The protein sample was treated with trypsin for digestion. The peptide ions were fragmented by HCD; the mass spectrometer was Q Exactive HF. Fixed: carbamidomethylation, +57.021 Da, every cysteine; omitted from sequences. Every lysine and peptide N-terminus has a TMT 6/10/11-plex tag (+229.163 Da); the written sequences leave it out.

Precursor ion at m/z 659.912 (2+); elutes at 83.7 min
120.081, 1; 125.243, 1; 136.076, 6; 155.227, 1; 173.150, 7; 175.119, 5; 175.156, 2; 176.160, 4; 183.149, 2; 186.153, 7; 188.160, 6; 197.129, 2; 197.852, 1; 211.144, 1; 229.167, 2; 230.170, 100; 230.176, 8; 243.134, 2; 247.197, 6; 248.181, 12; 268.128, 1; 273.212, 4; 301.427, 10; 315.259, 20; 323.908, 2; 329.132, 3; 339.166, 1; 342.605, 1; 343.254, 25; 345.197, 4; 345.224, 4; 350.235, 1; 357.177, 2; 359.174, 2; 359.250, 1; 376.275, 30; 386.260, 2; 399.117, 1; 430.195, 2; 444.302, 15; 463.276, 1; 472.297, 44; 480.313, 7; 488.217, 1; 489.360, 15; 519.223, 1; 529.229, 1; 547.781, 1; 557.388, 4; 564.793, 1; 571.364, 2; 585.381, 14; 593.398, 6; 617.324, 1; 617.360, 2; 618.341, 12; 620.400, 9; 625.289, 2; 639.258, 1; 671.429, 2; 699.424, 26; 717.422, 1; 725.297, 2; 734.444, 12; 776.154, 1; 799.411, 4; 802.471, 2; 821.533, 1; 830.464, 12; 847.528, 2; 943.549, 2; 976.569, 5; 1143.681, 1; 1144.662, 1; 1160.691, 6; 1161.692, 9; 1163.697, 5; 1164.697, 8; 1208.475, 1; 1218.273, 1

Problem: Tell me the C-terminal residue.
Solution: K, that is, lysine.

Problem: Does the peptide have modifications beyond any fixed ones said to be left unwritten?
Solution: No modification to report.

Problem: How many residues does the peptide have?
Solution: The peptide is 7 residues long.

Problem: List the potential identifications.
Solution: LEINMLK
Certainty: secure, 99%

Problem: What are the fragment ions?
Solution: 376.275 (y1), 489.360 (y2), 620.400 (y3), 734.444 (y4), 847.528 (y5), 976.569 (y6), 343.254 (b1), 472.297 (b2), 585.381 (b3), 699.424 (b4), 830.464 (b5), 943.549 (b6), 359.250 (y1-17), 717.422 (y4-17), 315.259 (a1), 444.302 (a2), 557.388 (a3), 671.429 (a4), 802.471 (a5), 243.134 (EI internal), 339.166 (EIN-18 internal), 357.177 (EIN internal), 359.174 (INM internal), 488.217 (EINM internal), 230.170 (intact tag)

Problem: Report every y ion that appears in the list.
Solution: y1, y2, y3, y4, y5 and y6.

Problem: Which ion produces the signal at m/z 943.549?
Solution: The ion b6 accounts for m/z 943.549: the first 6 residues (LEINML), charge 1+.

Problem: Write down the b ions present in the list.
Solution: b1, b2, b3, b4, b5 and b6.